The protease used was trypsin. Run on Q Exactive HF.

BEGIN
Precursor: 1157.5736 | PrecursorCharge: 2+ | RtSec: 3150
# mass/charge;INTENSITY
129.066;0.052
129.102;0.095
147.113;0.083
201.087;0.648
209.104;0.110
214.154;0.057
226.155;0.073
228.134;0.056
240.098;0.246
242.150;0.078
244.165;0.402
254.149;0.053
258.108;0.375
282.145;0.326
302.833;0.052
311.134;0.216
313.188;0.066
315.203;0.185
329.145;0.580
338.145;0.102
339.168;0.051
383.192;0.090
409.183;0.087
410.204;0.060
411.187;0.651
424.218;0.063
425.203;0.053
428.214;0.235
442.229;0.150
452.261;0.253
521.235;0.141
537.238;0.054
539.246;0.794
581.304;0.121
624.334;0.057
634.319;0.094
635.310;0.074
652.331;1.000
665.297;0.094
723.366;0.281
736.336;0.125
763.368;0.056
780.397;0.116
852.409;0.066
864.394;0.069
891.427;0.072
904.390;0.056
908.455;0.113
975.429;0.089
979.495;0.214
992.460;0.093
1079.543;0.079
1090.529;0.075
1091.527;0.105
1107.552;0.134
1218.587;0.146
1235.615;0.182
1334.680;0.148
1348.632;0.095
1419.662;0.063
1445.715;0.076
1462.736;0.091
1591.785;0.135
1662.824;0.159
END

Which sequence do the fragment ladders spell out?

The precursor's neutral mass is 2313.133 Da, given m/z 1157.5736 and charge 2+.

y series read C-terminus first; origin at water plus a proton (19.018):
y1 147.113: +128.095 = K
y2 244.165: +97.052 = P
y3 315.203: +71.038 = A
y4 452.261: +137.058 = H
y5 581.304: +129.043 = E
y7 780.397: +199.093 = a gap consistent with A + Q
y8 908.455: +128.058 = Q
y9 979.495: +71.040 = A
y10 1107.552: +128.057 = Q
y11 1235.615: +128.063 = Q
y12 1334.680: +99.065 = V
y13 1462.736: +128.056 = Q
y14 1591.785: +129.049 = E
From: last y ion; to: whole peptide (MH+); difference: 722.35 = a gap, not read here

b series | from N-terminus | start H+ (1.007):
b 282.145: +281.138 = a gap, not read here
b 411.187: +129.042 = E
b 539.246: +128.059 = Q
b 652.331: +113.085 = L/I
b 723.366: +71.035 = A
b 852.409: +129.043 = E
b 1079.543: +227.134 = a gap consistent with A + R, or L/I + N, or Q + V

These singly charged ions give only part of the sequence: {281.138}EQLAEQVQQAQ{199.093}EHAPK. Any L could be I.

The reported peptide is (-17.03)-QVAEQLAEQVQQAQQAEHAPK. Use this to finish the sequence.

(-17.03)-QVA accounts for the 281.138 gap (calc. 281.138).
QA accounts for the 199.093 gap (calc. 199.096).
The peptide's calculated mass is 2313.135 Da.

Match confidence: 0.99
Assignments: 129.10 y1-H2O, 147.11 y1, 201.09 int AE, 209.10 int HA, 214.15 int QL-CO, 226.16 y2-H2O, 228.13 int QV, 240.10 int EQ-H2O, 242.15 int QL, 244.17 y2, 254.15 a3, 258.11 int EQ, 282.15 b3, 311.13 int AEQ-H2O, 313.19 int QLA, 315.20 y3, 329.15 int AEQ, 338.15 int AEH, 383.19 a4, 409.18 int AEHA, 411.19 b4, 428.21 int VAEQ, 442.23 int AEQL, 452.26 y4, 521.24 b5-H2O, 539.25 b5, 581.30 y5, 624.33 a6, 634.32 b6-H2O, 652.33 b6, 723.37 b7, 763.37 y7-NH3, 780.40 y7, 852.41 b8, 891.43 y8-NH3, 908.46 y8, 979.50 y9, 1079.54 b10, 1090.53 y10-NH3, 1107.55 y10, 1218.59 y11-NH3, 1235.62 y11, 1334.68 y12, 1445.72 y13-NH3, 1462.74 y13, 1591.79 y14